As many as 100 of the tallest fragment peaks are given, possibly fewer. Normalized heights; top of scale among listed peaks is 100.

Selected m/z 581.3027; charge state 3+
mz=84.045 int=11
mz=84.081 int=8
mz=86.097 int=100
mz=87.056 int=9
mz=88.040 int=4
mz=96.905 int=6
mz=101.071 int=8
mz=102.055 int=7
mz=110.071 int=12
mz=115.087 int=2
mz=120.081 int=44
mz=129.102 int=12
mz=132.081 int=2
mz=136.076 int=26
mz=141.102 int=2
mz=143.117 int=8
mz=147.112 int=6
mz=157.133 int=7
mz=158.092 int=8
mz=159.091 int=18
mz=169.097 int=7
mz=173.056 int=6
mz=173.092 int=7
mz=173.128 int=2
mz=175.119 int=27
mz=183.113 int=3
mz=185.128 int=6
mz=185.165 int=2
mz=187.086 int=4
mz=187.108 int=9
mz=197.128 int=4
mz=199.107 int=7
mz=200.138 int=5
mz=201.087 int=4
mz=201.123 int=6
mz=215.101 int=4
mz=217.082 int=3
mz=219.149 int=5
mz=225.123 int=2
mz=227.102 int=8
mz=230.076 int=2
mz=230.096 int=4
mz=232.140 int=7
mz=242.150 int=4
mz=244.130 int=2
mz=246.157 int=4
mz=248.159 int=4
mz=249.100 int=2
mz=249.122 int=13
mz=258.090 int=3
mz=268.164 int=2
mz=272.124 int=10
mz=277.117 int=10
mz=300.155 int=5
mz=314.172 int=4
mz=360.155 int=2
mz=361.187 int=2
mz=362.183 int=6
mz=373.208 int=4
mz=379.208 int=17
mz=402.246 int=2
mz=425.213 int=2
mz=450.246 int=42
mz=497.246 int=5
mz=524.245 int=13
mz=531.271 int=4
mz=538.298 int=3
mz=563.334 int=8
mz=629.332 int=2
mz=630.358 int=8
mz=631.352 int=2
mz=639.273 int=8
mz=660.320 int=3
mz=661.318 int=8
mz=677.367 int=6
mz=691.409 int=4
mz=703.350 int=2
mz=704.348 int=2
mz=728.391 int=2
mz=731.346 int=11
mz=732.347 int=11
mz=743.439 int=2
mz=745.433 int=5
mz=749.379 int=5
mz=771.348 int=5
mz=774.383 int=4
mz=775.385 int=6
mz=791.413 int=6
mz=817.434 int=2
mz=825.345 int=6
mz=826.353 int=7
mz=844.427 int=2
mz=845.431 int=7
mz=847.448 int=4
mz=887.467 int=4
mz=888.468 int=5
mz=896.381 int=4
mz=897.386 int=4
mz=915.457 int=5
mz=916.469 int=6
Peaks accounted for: y1+ +R at 175.119; y2+ +G at 232.140; y3+ +F at 379.208; y4+ +A at 450.246; y5+ +L at 563.334; y6+ +N at 677.367; y7+ +N at 791.413; b2+ +DG at 173.056; b3+ +V at 272.124; y1-NH3+ at 158.092; y3-NH3+ at 362.183; y7-NH3+ at 774.383; y8-NH3+ at 887.467; b15-H2O++ at 775.385; a1+ at 88.040; a3+ at 244.130; internal LA-CO at 157.133; internal LA at 185.128; internal IQ at 242.150; Imm-Q-NH3 at 84.045; Imm-L/I at 86.097; Imm-N at 87.056; Imm-Q at 101.071; Imm-H at 110.071; Imm-F at 120.081
Proposed peptide: DGVIQHSTINNLAFGR
Confidence: firm
Precursor error: -2.6 ppm | Explained intensity: 47% | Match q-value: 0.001 | Observed mass: 1740.886 Da

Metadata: Sample conditions: organism: cyanobacterial consortium (Candidatus Phormidium alkaliphilum with heterotrophic bacteria); material: cell pellet; treatment: 13C-bicarbonate (2% 13C); setting: stirred photobioreactor, 16:8 h light:dark. The proteins were cleaved with trypsin. MS instrument: Q Exactive | fragmentation: HCD.